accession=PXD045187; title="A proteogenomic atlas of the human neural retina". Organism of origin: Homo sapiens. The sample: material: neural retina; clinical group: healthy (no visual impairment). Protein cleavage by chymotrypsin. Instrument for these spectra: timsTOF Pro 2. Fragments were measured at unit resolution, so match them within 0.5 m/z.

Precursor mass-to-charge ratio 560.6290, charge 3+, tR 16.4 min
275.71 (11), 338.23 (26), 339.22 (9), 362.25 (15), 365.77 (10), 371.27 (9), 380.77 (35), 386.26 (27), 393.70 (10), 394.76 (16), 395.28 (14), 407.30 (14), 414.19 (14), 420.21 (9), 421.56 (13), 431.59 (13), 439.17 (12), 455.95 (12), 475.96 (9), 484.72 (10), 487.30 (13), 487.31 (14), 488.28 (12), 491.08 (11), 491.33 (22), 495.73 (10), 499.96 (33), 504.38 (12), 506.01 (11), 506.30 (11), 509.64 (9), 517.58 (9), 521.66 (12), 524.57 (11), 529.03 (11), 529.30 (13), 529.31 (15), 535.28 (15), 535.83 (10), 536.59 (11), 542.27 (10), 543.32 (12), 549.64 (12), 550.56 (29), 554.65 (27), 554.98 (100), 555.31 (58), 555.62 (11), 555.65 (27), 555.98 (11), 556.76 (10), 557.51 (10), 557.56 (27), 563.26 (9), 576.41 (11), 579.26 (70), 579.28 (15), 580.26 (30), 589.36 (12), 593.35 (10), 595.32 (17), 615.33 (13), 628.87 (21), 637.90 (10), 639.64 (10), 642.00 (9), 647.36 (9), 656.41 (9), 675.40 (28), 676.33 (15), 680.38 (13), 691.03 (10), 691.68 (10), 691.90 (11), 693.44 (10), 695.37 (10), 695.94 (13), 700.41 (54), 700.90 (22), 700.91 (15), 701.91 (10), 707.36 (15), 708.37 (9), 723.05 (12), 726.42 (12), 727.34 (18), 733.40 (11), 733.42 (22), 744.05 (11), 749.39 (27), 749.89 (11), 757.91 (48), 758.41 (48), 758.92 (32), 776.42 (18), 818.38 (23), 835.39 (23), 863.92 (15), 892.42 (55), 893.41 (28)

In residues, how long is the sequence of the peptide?
Peptide length = 16 residues.

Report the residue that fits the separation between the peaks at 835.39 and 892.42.
Here the gap is 57.03, a match for glycine (G) with its residue mass of 57.02.

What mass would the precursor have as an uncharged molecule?
Neutral mass: 1678.865 Da; formula: (m/z − 1.00728) × 3.

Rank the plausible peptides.
KAKYPSLGQKPGGSDF (99%)

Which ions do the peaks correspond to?
- 487.31: b9++
- 491.33: b4
- 554.98: precursor-H2O+++
- 579.26: y6
- 595.32: y12++
- 675.40: b6
- 676.33: b6 M+1
- 700.41: b14++
- 707.36: y7
- 708.37: y7 M+1
- 757.91: b15++
- 776.42: y15++
- 835.39: y8
- 892.42: y9
- 893.41: y9 M+1